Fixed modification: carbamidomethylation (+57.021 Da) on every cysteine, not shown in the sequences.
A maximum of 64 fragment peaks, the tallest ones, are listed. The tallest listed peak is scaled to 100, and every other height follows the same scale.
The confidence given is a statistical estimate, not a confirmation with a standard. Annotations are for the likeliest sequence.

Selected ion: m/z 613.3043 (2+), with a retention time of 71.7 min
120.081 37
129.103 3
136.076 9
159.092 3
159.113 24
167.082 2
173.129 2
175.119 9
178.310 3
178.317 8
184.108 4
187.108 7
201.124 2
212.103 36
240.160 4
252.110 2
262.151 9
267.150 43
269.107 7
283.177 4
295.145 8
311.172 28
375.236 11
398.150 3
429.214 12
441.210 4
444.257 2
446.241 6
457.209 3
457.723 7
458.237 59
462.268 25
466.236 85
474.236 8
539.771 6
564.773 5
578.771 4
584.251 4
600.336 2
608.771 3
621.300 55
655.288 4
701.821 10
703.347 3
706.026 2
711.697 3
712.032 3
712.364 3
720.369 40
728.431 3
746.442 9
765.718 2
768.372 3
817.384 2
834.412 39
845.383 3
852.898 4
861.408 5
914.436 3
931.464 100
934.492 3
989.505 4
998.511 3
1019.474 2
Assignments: 120.08 -> imm(F), 136.08 -> imm(Y), 175.12 -> y1, 184.11 -> PN-CO internal, 212.10 -> PN internal, 267.15 -> a2, 295.15 -> b2, 311.17 -> PNV internal, 441.21 -> y4-NH3, 457.72 -> y8-NH3^2, 458.24 -> y4, 466.24 -> y8^2, 474.24 -> PNVY internal, 539.77 -> y9^2, 621.30 -> y5, 703.35 -> y6-NH3, 720.37 -> y6, 768.37 -> b6, 817.38 -> y7-NH3, 834.41 -> y7, 914.44 -> y8-NH3, 931.46 -> y8
Potential peptides:
1. FFPNVYPGER	99%
Modified residues: none
Error: +1.1 ppm
Cleavages seen: 7 of 9
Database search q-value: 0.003
Source protein: Cubilin (CUBN, O60494)
Organism: Homo sapiens
Observed mass: 1224.594 Da
Termini: one end was not made by the enzyme
Stretches of unproven order: P7-E9

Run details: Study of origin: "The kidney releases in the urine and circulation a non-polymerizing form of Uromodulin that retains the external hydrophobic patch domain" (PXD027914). The sample originates from Homo sapiens. Recorded for this sample: method: Orbitrap Fusion Lumos, trypsin digest, EThcD. Proteins were digested with trypsin. Fragmentation was done with HCD.